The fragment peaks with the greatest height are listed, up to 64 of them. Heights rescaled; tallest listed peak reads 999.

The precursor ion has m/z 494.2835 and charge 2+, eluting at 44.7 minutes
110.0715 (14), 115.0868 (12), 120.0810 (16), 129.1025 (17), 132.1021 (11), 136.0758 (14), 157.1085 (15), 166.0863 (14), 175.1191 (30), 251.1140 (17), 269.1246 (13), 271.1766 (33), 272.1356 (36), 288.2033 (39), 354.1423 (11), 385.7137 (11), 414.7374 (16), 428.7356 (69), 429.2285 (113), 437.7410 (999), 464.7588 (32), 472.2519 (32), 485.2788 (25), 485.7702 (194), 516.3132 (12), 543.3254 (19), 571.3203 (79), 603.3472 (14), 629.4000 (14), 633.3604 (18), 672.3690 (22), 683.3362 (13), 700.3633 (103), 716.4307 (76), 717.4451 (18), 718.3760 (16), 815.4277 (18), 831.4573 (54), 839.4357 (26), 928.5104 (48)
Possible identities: {"RDSLVERL": "99%"}
Modified residues: none; Precursor mass error: +1.6 ppm; Backbone bonds with an ion: 7 of 7; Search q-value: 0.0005; Taxon: Homo sapiens; Order not shown by the fragments: none
Annotation:
- y1, 132.1021
- y2-NH3, 271.1766
- b2, 272.1356
- y2, 288.2033
- b7²⁺, 428.7356
- b4, 472.2519
- precursor-H2O²⁺, 485.2788
- precursor-NH3²⁺, 485.7702
- y4, 516.3132
- a5, 543.3254
- b5, 571.3203
- y5, 629.4000
- a6, 672.3690
- b6-NH3, 683.3362
- b6, 700.3633
- y6, 716.4307
- y7, 831.4573
- b7-NH3, 839.4357

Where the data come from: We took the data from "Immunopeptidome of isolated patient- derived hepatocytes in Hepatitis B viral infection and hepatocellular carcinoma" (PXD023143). Sample source (organism): Homo sapiens. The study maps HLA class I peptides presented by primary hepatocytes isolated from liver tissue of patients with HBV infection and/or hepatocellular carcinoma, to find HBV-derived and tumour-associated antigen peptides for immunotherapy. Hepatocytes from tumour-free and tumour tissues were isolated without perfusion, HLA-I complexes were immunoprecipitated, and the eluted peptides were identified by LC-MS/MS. Sample conditions: extract: HLA-I bound peptides (immunoprecipitation). The experiment did not involve protease digestion of the sample. Acquisition details: instrument Orbitrap Fusion Lumos, fragmentation HCD.